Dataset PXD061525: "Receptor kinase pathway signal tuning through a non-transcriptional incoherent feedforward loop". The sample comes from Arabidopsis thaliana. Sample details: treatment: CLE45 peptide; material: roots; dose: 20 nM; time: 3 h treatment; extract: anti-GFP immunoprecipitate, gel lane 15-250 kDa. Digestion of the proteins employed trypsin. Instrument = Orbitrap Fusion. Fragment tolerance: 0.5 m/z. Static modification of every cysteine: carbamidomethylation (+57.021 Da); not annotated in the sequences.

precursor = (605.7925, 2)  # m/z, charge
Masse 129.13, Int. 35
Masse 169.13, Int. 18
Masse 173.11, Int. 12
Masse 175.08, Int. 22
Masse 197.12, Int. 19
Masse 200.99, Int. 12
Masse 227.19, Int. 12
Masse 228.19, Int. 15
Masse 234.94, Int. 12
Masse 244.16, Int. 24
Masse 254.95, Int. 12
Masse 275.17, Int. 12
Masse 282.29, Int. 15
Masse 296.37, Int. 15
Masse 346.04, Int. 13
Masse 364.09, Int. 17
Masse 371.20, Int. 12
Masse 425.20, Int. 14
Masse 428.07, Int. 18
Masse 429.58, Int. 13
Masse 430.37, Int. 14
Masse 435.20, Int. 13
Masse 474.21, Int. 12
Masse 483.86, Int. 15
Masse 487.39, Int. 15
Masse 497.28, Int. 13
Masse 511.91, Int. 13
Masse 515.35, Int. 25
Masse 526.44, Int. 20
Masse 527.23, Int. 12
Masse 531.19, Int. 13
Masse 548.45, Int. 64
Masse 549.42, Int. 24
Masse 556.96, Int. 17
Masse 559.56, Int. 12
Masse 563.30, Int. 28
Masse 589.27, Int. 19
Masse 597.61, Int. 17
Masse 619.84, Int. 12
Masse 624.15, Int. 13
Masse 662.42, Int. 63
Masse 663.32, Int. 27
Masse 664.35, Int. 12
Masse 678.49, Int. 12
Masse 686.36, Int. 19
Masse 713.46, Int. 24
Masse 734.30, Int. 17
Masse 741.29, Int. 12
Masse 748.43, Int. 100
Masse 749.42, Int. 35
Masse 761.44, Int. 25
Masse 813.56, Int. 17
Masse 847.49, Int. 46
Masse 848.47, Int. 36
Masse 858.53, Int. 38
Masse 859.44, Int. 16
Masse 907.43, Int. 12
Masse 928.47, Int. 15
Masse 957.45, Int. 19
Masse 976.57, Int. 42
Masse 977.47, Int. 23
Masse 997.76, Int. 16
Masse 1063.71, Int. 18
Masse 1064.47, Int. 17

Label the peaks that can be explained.
175.08 -> y1 | 548.45 -> y4 | 748.43 -> y6 | 847.49 -> y7 | 976.57 -> y8 | 1063.71 -> y9 | 364.09 -> b3 | 435.20 -> a4 | 549.42 -> y4 13C | 749.42 -> y6 13C | 977.47 -> y8 13C

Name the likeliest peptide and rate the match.
M(+15.99)SEVAEPYIR
P(correct): 0.99

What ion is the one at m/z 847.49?
You are looking at y7 at m/z 847.49, which corresponds to the last 7 residues (VAEPYIR), charge 1+.

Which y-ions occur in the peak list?
y1, y4, y6, y7, y8 and y9.

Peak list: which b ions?
b3.

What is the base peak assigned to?
You are looking at y6 at m/z 748.43, which corresponds to the last 6 residues (AEPYIR), charge 1+.